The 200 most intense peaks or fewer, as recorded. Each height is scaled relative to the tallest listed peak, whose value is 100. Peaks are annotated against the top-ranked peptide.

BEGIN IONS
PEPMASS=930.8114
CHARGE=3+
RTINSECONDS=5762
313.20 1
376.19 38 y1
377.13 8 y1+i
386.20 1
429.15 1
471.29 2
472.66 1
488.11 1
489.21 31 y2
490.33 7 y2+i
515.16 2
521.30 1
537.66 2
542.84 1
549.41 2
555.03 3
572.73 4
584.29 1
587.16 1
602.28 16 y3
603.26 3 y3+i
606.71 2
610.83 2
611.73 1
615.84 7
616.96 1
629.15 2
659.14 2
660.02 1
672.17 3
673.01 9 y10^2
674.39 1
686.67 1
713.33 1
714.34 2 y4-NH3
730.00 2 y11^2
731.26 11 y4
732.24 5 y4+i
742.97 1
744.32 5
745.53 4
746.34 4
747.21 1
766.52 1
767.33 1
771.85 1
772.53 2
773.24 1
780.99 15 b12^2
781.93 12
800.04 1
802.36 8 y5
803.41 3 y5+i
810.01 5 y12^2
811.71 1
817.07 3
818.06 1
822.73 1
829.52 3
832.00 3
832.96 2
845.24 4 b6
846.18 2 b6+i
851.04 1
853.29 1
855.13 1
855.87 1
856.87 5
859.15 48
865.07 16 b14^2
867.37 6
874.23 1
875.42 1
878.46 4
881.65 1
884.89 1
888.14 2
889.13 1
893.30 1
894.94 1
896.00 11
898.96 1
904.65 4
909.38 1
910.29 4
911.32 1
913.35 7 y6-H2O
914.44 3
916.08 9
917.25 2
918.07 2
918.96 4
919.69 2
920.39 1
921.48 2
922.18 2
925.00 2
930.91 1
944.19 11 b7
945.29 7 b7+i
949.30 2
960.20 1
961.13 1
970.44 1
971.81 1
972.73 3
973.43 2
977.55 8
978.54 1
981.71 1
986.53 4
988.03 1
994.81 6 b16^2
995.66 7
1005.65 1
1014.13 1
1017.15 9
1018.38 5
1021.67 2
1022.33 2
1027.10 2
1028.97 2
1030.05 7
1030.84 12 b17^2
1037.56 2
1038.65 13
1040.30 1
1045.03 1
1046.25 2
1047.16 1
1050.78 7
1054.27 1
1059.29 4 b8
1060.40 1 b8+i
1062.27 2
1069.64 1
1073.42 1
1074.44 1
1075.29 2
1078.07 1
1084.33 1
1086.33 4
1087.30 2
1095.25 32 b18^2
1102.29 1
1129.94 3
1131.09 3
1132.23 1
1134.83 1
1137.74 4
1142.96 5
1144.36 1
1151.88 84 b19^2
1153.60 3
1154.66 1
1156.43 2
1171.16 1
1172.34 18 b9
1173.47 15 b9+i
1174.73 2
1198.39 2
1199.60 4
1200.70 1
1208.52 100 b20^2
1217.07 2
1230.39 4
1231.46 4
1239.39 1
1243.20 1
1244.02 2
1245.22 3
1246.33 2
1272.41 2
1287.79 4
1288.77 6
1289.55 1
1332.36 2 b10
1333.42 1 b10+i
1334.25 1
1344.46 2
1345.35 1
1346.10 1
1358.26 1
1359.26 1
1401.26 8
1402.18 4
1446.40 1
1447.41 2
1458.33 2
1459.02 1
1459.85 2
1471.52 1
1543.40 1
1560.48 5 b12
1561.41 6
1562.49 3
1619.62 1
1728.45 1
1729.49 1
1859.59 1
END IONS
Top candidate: [TMT6plex]-GVEGSWVDIC[Carbamidomethyl]NNPAMEAEILK[TMT6plex]
Certainty: secure, 99%
PTMs: a TMT 6/10/11-plex tag on the N-terminus, carbamidomethylation on C10 and a TMT 6/10/11-plex tag on K21
Elemental formula: C116[13C]8H198N28[15N]2O38S2
Mass error: -0.4 ppm
Share of listed intensity explained: 52%
From protein: Long-chain-fatty-acid--CoA ligase 4 (Acsl4, Q9QUJ7)
Protein's organism: Mus musculus
Order not shown by the fragments: G1-W6, P13-A14, M15-E16

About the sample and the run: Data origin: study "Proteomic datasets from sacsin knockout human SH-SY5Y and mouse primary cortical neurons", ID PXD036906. Taxon: Mus musculus. Cleavage enzyme: trypsin. Fragmentation | CID. Fragment masses are of low resolution, good to about 0.5 m/z.